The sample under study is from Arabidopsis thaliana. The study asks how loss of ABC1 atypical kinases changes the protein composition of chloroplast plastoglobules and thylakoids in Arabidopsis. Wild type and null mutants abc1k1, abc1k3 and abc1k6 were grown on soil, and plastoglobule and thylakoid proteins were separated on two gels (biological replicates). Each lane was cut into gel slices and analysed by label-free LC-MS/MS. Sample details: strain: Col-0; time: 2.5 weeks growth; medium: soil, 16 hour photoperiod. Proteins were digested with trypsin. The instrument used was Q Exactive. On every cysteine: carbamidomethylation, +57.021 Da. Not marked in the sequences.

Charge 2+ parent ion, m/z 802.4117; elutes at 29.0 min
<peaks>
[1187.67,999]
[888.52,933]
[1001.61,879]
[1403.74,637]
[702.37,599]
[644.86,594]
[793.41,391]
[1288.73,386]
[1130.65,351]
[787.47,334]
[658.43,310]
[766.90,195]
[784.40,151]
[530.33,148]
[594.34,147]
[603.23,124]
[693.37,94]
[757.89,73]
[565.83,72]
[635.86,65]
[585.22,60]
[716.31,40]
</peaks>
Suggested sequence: AEDTGELTEKEIIR
How sure: 90%
Other contenders: none
Mass error: -0.8 ppm
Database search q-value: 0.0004
Precursor neutral mass: 1602.809 Da
Peak labels: 530.33 y4, 565.83 y9(2+), 585.22 b6-H2O, 594.34 y10(2+), 603.23 b6, 635.86 y11-H2O(2+), 644.86 y11(2+), 658.43 y5, 693.37 y12-H2O(2+), 702.37 y12(2+), 716.31 b7, 757.89 y13-H2O(2+), 766.90 y13(2+), 787.47 y6, 793.41 p-H2O(2+), 888.52 y7, 1001.61 y8, 1130.65 y9, 1187.67 y10, 1288.73 y11, 1403.74 y12